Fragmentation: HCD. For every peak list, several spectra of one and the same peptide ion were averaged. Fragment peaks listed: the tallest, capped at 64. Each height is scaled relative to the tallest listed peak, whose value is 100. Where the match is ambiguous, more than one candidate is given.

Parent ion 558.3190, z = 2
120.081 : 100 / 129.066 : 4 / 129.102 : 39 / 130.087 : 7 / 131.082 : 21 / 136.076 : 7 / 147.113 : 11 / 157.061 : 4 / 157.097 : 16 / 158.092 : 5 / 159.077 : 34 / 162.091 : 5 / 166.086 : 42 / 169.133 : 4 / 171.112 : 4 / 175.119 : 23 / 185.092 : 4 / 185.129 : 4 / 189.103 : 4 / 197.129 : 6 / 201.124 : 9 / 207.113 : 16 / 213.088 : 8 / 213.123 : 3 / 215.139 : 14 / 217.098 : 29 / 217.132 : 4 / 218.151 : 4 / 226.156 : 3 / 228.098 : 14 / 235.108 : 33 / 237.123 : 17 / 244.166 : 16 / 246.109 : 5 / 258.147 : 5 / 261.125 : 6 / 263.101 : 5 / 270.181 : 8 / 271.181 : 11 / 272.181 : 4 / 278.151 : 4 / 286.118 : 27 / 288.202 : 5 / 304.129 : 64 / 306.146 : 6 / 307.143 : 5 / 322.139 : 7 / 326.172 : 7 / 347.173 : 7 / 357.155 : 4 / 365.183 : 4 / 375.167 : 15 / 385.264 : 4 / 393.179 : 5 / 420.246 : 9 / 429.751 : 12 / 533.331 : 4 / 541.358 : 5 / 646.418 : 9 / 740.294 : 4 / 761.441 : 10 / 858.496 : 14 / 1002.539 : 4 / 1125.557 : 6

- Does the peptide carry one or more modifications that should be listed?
  No, none to report.

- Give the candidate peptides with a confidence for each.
  1) GVTPDLLTTAK - 0.99

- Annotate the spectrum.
  y1+ +K at 147.113, y2+ +A at 218.151, y4+ +TT at 420.246, y5+ +L at 533.331, y6+ +L at 646.418, y7+ +D at 761.441, y8+ +P at 858.496, y8++ at 429.751, b2+ +GV at 157.097, b3+ +T at 258.147, y1-NH3+ at 130.087, y2-NH3+ at 201.124, a2+ at 129.102

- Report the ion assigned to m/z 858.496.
  m/z 858.496, ion y8+, the last 8 residues (PDLLTTAK), charge 1+.

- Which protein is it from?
  Succinylornithine transaminase (astC, P77581), residues 242 to 252.

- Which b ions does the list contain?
  b2 and b3.